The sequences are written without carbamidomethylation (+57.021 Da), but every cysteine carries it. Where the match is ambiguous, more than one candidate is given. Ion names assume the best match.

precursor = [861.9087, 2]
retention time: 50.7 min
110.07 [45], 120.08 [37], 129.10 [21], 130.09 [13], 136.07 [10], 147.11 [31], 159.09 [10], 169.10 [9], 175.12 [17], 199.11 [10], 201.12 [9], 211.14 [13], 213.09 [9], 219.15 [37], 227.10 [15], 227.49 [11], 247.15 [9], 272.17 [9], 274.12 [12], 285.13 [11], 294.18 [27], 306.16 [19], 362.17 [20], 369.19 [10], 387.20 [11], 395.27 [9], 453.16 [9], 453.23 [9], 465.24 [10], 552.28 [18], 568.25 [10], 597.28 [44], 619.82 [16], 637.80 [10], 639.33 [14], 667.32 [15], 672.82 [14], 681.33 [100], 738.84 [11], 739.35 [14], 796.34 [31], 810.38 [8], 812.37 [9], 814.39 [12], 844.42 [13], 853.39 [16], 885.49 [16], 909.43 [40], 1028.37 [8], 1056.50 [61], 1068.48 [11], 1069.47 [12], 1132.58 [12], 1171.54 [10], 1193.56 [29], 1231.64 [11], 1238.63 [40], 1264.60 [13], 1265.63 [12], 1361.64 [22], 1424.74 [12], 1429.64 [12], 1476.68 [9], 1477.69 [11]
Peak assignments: y1 (147.11) | y2 (294.18) | y4 (465.24) | y5 (552.28) | y6 (681.33) | y7 (796.34) | y8 (909.43) | y9 (1056.50) | y10 (1193.56) | y10++ (597.28) | y11 (1264.60) | y12 (1361.64) | y13 (1476.68) | y13++ (738.84) | y14++ (812.37) | b2 (247.15) | b3 (362.17) | b6 (667.32) | b7 (814.39) | b10 (1171.54) | b13 (1429.64) | y1-H2O (129.10) | y1-NH3 (130.09) | y12-NH3++ (672.82) | a2 (219.15) | a6 (639.33) | parent-NH3++ (853.39) | int. PA (169.10) | int. DP (213.09) | int. HF (285.13) | int. PAHF (453.23) | immonium H (110.07) | immonium F (120.08) | y13 iso1 (1477.69)
Possible identities: {"VFDPAHFLDESGNFK": 0.99}
PTMs: none; Elemental formula: C80H111N19O24; Precursor error: -1.2 ppm; Share of listed intensity explained: 67%; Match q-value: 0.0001; Measured neutral mass: 1721.803 Da

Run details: This sample is of Bos taurus origin. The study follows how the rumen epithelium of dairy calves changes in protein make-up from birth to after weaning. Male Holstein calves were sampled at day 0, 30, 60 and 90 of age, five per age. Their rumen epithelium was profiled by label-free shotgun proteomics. Proteins were proteolysed with trypsin. How were the spectra acquired? On Q Exactive HF, using HCD.